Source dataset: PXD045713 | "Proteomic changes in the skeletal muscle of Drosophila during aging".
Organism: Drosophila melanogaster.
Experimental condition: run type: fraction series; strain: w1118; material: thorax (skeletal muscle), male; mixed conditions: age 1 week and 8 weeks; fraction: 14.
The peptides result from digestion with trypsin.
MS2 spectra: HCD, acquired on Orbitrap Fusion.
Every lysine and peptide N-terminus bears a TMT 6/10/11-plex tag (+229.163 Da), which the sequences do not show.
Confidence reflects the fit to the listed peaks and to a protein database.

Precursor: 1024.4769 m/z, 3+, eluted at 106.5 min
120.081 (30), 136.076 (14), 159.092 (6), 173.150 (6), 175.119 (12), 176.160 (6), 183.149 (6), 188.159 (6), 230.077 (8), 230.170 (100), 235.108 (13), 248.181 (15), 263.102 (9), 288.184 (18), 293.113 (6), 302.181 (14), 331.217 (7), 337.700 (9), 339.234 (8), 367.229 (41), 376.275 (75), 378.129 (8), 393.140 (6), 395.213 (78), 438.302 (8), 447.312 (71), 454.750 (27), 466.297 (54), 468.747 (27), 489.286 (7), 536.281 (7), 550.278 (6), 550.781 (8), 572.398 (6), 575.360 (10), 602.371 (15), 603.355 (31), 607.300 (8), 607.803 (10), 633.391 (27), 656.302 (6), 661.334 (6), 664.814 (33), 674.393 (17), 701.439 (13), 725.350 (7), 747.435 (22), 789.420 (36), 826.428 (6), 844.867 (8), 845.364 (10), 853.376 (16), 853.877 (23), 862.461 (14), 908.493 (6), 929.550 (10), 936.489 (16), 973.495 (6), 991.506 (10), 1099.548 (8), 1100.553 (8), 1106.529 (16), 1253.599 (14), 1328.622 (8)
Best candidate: HVHADFYNDFDDLFDEDNWAK 0.99
PTMs: only the fixed ones
Chemical formula: C135[13C]8H193N31[15N]2O43
Share of listed intensity explained: 84%
Source protein: COP9 signalosome complex subunit 9 homolog (CG17059, Q7JVR7)
Observed mass: 3070.409 Da
Peak identities: 120.081 is Imm-F, 136.076 is Imm-Y, 159.092 is Imm-W, 230.077 is int. ND, 230.170 is tag ion, 235.108 is int. DF-CO, 263.102 is int. DF, 302.181 is b3 2+, 337.700 is b4 2+, 339.234 is a1, 367.229 is b1, 376.275 is y1, 378.129 is int. DFD, 393.140 is int. YND, 395.213 is b5 2+, 438.302 is a2, 447.312 is y2, 466.297 is b2, 468.747 is b6 2+, 550.278 is b7 2+, 550.781 is b7 2+ M+1, 575.360 is a3, 603.355 is b3, 607.300 is b8 2+, 607.803 is b8 2+ M+1, 633.391 is y3, 656.302 is b9-NH3 2+, 664.814 is b9 2+, 674.393 is b4, 747.435 is y4, 789.420 is b5, 844.867 is b12-NH3 2+, 845.364 is b12-NH3 2+ M+1, 853.376 is b12 2+, 853.877 is b12 2+ M+1, 862.461 is y5, 908.493 is a6, 936.489 is b6, 973.495 is y6-H2O, 991.506 is y6, 1099.548 is b7, 1100.553 is b7 M+1, 1106.529 is y7, 1253.599 is y8, 1328.622 is b9